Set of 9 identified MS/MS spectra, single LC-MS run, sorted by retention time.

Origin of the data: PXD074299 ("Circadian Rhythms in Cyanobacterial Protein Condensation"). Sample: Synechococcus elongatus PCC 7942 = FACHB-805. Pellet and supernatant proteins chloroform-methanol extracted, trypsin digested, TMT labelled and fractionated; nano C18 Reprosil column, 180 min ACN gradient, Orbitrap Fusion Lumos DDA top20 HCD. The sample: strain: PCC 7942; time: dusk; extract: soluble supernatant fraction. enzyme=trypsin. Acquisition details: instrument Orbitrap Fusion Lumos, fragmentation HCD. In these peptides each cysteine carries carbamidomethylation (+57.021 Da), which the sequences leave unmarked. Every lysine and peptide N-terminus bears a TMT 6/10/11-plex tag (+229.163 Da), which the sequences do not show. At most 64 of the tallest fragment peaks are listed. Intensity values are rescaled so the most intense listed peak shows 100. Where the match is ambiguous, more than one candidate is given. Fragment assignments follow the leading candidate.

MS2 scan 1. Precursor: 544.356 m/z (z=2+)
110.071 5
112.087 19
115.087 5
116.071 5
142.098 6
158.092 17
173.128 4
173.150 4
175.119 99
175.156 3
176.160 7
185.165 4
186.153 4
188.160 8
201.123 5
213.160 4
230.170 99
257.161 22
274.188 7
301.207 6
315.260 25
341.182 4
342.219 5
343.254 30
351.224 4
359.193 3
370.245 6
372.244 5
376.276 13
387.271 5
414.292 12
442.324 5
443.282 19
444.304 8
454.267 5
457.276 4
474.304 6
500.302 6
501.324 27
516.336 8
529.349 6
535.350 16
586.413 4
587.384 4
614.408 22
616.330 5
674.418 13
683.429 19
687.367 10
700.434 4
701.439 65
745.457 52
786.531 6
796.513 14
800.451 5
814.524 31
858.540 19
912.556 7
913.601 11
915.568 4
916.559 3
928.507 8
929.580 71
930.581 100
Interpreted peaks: 175.119 y1 +R; 274.188 y2 +V; 387.271 y3 +L; 474.304 y4 +S; 587.384 y5 +I; 674.418 y6 +S; 745.457 y7 +A; 343.254 b1 +I; 414.292 b2 +A; 501.324 b3 +S; 614.408 b4 +I; 701.439 b5 +S; 814.524 b6 +L; 913.601 b7 +V; 158.092 y1-NH3; 257.161 y2-NH3; 370.245 y3-NH3; 457.276 y4-NH3; 683.429 b5-H2O; 796.513 b6-H2O; 315.260 a1; 586.413 a4; 786.531 a6; 535.350 p-H2O++; 173.128 internal-SI-CO; 185.165 internal-LV-CO; 201.123 internal-SI; 213.160 internal-LV; 359.193 internal-ASIS; 112.087 R-NH3 immonium; 230.170 intact tag
Possible sequences:
- IASISLVR | 99%
Molecular formula: C46[13C]4H91N12[15N]O13
Bonds covered: 7 of 7
Taxon: Synechococcus elongatus
Stretches of unproven order: none

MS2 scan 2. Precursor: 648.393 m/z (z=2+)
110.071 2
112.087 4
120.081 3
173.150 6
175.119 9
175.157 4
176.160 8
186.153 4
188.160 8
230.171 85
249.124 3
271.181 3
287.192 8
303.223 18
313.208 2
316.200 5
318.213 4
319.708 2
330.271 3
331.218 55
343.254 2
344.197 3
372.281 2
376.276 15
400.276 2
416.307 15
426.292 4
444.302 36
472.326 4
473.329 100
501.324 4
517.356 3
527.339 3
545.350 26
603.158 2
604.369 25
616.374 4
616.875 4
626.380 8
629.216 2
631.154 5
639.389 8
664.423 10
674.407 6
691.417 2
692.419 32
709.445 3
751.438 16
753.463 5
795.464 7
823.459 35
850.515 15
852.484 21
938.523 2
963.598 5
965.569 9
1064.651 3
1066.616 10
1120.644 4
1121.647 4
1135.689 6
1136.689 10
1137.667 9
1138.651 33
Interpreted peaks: 376.276 y1 +K; 473.329 y2 +P; 604.369 y3 +M; 751.438 y4 +F; 852.484 y5 +T; 965.569 y6 +I; 331.218 b1 +T; 444.302 b2 +I; 545.350 b3 +T; 692.419 b4 +F; 823.459 b5 +M; 426.292 b2-H2O; 527.339 b3-H2O; 674.407 b4-H2O; 303.223 a1; 416.307 a2; 517.356 a3; 664.423 a4; 795.464 a5; 639.389 p-H2O++; 249.124 internal-TF; 120.081 F immonium; 230.171 intact tag
Possible sequences:
- TITFMPK | 99%
Molecular formula: C55[13C]8H104N10[15N]2O14S
Bonds covered: 6 of 6
Stretches of unproven order: none

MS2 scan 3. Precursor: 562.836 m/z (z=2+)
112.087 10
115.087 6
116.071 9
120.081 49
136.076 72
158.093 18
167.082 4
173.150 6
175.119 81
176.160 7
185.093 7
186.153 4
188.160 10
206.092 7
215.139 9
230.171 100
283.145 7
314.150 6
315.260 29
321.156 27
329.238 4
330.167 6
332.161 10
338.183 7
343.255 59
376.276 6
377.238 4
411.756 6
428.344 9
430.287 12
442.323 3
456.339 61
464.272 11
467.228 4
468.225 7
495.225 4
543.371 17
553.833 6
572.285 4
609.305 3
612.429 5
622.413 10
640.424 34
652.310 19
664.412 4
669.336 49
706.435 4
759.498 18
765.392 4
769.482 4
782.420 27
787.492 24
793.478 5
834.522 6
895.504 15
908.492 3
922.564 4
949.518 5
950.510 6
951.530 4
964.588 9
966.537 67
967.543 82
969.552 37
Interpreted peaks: 175.119 y1 +R; 338.183 y2 +Y; 572.285 y4 +SF; 669.336 y5 +P; 782.420 y6 +L; 343.255 b1 +L; 456.339 b2 +L; 640.424 b4 +PS; 787.492 b5 +F; 158.093 y1-NH3; 321.156 y2-NH3; 468.225 y3-NH3; 652.310 y5-NH3; 765.392 y6-NH3; 622.413 b4-H2O; 769.482 b5-H2O; 315.260 a1; 428.344 a2; 612.429 a4; 759.498 a5; 553.833 p-H2O++; 167.082 internal-PS-H2O; 185.093 internal-PS; 314.150 internal-PSF-H2O; 332.161 internal-PSF; 495.225 internal-PSFY; 112.087 R-NH3 immonium; 120.081 F immonium; 136.076 Y immonium; 230.171 intact tag
Possible sequences:
- LLPSFYR | 99%
Molecular formula: C52[13C]4H86N11[15N]O12
Bonds covered: 6 of 6
Taxon: Synechococcus elongatus
Stretches of unproven order: none

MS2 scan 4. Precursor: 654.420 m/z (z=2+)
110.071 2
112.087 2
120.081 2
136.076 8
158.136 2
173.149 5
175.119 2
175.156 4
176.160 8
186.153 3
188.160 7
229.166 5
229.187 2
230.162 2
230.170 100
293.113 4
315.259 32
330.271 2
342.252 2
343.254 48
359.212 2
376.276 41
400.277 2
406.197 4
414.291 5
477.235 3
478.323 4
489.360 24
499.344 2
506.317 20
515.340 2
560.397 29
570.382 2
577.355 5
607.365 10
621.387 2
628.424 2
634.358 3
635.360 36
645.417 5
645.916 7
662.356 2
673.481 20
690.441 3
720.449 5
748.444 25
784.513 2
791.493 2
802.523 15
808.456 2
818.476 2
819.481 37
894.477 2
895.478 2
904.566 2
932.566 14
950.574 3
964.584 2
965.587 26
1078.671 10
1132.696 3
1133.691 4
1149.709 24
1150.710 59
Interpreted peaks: 376.276 y1 +K; 489.360 y2 +I; 560.397 y3 +A; 673.481 y4 +L; 802.523 y5 +E; 965.587 y6 +Y; 343.254 b1 +L; 506.317 b2 +Y; 635.360 b3 +E; 748.444 b4 +L; 819.481 b5 +A; 932.566 b6 +I; 784.513 y5-H2O; 315.259 a1; 478.323 a2; 607.365 a3; 720.449 a4; 791.493 a5; 904.566 a6; 645.417 p-H2O++; 293.113 internal-YE; 406.197 internal-YEL; 477.235 internal-YELA; 136.076 Y immonium; 230.170 intact tag; 645.916 p-H2O++ isotope
Possible sequences:
- LYELAIK | 99%
Molecular formula: C57[13C]8H108N10[15N]2O15
Bonds covered: 6 of 6
Taxon: Synechococcus elongatus
Stretches of unproven order: none

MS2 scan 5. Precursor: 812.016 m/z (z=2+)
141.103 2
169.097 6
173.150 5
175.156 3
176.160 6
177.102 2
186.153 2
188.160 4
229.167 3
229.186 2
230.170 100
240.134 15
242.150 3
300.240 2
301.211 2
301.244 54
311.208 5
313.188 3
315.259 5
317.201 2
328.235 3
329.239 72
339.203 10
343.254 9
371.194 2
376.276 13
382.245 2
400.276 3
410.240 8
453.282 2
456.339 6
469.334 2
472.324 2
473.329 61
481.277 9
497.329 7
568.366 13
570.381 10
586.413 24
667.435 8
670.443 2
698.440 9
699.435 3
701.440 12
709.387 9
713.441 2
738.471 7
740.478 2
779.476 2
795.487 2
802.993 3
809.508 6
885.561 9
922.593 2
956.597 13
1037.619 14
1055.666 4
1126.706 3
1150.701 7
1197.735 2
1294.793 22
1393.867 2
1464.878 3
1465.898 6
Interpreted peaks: 376.276 y1 +K; 473.329 y2 +P; 586.413 y3 +L; 701.440 y4 +D; 885.561 y6 +AL; 956.597 y7 +A; 1055.666 y8 +V; 1126.706 y9 +A; 1197.735 y10 +A; 1294.793 y11 +P; 329.239 b1 +V; 497.329 b3 +PA; 568.366 b4 +A; 667.435 b5 +V; 738.471 b6 +A; 809.508 b7 +A; 922.593 b8 +L; 1037.619 b9 +D; 1150.701 b10 +L; 301.244 a1; 469.334 a3; 141.103 internal-PA-CO; 169.097 internal-PA; 240.134 internal-PAA; 242.150 internal-AAV; 313.188 internal-AAVA; 339.203 internal-PAAV; 371.194 internal-AALD; 410.240 internal-PAAVA; 481.277 internal-PAAVAA; 230.170 intact tag
Possible sequences:
- VPAAVAALDLPK | 99%
Molecular formula: C70[13C]8H133N15[15N]2O19
Bonds covered: 11 of 11
Taxon: Synechococcus elongatus
Stretches of unproven order: none

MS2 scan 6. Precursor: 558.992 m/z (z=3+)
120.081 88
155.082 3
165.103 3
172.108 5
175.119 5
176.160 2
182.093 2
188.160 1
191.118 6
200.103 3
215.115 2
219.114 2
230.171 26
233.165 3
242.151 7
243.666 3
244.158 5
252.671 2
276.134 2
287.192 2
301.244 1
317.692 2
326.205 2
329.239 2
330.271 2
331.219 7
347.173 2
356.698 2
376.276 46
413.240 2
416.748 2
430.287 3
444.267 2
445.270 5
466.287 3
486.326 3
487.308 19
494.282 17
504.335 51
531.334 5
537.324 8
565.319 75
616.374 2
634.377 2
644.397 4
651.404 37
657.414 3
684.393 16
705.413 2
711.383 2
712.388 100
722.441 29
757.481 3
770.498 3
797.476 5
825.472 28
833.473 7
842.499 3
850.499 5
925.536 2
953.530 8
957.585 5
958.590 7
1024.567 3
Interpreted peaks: 376.276 y1 +K; 504.335 y2 +Q; 252.671 y2++; 651.404 y3 +F; 326.205 y3++; 722.441 y4 +A; 850.499 y5 +Q; 331.219 b1 +T; 494.282 b2 +Y; 565.319 b3 +A; 712.388 b4 +F; 825.472 b5 +L; 953.530 b6 +Q; 1024.567 b7 +A; 486.326 y2-H2O; 487.308 y2-NH3; 244.158 y2-NH3++; 634.377 y3-NH3; 317.692 y3-NH3++; 705.413 y4-NH3; 833.473 y5-NH3; 466.287 a2; 537.324 a3; 684.393 a4; 797.476 a5; 925.536 a6; 172.108 internal-QA-CO; 191.118 internal-AF-CO; 200.103 internal-QA; 219.114 internal-AF; 242.151 internal-LQ; 276.134 internal-FQ; 347.173 internal-QAF; 120.081 F immonium; 230.171 intact tag
Possible sequences:
- TYAFLQAFQK | 99%
Molecular formula: C75[13C]8H125N15[15N]2O19
Bonds covered: 9 of 9
Taxon: Synechococcus elongatus
Stretches of unproven order: none

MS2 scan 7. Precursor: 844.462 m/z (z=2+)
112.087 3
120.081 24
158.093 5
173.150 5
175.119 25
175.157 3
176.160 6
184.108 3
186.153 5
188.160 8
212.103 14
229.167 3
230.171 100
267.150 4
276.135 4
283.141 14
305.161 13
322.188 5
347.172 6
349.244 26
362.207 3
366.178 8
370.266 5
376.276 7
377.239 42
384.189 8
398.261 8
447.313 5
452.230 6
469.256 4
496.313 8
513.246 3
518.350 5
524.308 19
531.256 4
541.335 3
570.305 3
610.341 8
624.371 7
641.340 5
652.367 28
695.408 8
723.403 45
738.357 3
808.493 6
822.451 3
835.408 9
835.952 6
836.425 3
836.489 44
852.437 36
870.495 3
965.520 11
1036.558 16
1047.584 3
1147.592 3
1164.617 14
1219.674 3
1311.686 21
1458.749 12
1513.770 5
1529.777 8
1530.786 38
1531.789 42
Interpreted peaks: 175.119 y1 +R; 322.188 y2 +F; 469.256 y3 +F; 570.305 y4 +T; 641.340 y5 +A; 852.437 y7 +PN; 965.520 y8 +L; 1036.558 y9 +A; 1164.617 y10 +Q; 1311.686 y11 +F; 377.239 b1 +F; 524.308 b2 +F; 652.367 b3 +Q; 723.403 b4 +A; 836.489 b5 +L; 1047.584 b7 +PN; 1219.674 b9 +AT; 158.093 y1-NH3; 305.161 y2-NH3; 452.230 y3-NH3; 738.357 y6-NH3; 835.408 y7-NH3; 1147.592 y10-NH3; 349.244 a1; 496.313 a2; 624.371 a3; 695.408 a4; 808.493 a5; 835.952 p-NH3++; 184.108 internal-PN-CO; 212.103 internal-PN; 276.135 internal-FQ; 283.141 internal-PNA; 347.172 internal-FQA; 384.189 internal-PNAT; 531.256 internal-PNATF; 112.087 R-NH3 immonium; 120.081 F immonium; 230.171 intact tag; 836.425 y7-NH3 isotope
Possible sequences:
- FFQALPNATFFR | 99%
Molecular formula: C80[13C]4H119N18[15N]O18
Bonds covered: 10 of 11
Stretches of unproven order: P6-N7

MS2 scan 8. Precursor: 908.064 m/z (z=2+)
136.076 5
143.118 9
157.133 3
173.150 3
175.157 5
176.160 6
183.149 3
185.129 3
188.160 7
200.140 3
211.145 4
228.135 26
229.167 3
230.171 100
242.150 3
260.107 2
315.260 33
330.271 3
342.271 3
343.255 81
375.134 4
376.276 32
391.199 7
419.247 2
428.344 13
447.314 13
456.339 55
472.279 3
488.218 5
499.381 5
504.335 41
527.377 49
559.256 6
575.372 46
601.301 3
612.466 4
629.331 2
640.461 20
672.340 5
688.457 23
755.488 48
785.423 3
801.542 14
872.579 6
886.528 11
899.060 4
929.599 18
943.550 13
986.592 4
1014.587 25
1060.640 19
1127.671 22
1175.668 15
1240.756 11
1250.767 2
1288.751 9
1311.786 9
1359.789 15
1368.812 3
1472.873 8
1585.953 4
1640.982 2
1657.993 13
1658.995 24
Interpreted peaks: 376.276 y1 +K; 447.314 y2 +A; 504.335 y3 +G; 575.372 y4 +A; 688.457 y5 +I; 801.542 y6 +L; 872.579 y7 +A; 929.599 y8 +G; 1060.640 y9 +M; 1175.668 y10 +D; 1288.751 y11 +L; 1359.789 y12 +A; 1472.873 y13 +I; 343.255 b1 +L; 456.339 b2 +I; 527.377 b3 +A; 640.461 b4 +L; 755.488 b5 +D; 886.528 b6 +M; 943.550 b7 +G; 1014.587 b8 +A; 1127.671 b9 +L; 1240.756 b10 +I; 1311.786 b11 +A; 1368.812 b12 +G; 315.260 a1; 428.344 a2; 499.381 a3; 612.466 a4; 986.592 a8; 899.060 p-H2O++; 157.133 internal-IA-CO; 185.129 internal-IA; 242.150 internal-GAL; 260.107 internal-MGA; 375.134 internal-DMGA; 230.171 intact tag
Possible sequences:
- LIALDMGALIAGAK | 99%
Molecular formula: C77[13C]8H149N17[15N]2O21S
Bonds covered: 13 of 13
Stretches of unproven order: none

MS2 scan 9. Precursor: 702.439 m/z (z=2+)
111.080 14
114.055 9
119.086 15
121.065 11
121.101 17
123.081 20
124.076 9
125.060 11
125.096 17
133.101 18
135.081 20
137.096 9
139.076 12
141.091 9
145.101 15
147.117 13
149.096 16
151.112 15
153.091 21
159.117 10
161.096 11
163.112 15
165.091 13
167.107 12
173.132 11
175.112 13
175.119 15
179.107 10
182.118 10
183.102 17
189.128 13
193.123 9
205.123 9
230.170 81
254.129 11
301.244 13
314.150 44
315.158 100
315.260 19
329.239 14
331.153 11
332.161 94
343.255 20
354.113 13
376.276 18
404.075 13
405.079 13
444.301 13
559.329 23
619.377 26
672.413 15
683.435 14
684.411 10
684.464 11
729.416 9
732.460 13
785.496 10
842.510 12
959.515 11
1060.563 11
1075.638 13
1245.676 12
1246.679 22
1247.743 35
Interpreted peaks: 376.276 y1 +K; 619.377 y3 +GW; 732.460 y4 +L; 1075.638 y7 +TEI; 329.239 b1 +V; 559.329 b3 +TE; 672.413 b4 +I; 785.496 b5 +L; 301.244 a1; 230.170 intact tag
Possible sequences:
- VTEILGWK | 90%
Molecular formula: C61[13C]8H112N12[15N]2O16
Bonds covered: 5 of 7
Taxon: Synechococcus elongatus
Stretches of unproven order: T2-E3, G6-W7